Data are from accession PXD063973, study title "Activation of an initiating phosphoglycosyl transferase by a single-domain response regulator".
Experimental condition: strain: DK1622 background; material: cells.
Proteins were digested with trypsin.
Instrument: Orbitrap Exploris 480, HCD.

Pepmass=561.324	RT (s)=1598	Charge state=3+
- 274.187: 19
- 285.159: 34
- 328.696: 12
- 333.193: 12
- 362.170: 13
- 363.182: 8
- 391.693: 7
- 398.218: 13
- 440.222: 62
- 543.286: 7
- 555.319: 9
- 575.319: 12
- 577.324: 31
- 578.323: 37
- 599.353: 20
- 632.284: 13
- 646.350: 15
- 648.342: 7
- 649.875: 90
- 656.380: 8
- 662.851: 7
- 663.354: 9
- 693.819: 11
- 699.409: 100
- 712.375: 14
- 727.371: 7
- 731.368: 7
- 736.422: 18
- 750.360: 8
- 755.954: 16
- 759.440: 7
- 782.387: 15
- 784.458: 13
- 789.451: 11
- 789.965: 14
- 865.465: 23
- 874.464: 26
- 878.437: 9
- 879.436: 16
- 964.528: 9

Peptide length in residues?
It contains 15 residues.

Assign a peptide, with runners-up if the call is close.
NGLVTTVILDRPEVR [firm]

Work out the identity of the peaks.
274.19 = y2 | 285.16 = b3 | 328.70 = y5++ | 555.32 = p-H2O+++ | 599.35 = y10++ | 649.88 = y11++ | 656.38 = y5 | 699.41 = y12++ | 755.95 = y13++ | 784.46 = y14++

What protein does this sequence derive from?
Enoyl-CoA hydratase/isomerase family protein (MXAN_2034, Q1DAR0), residues 8 to 22.

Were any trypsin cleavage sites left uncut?
Zero.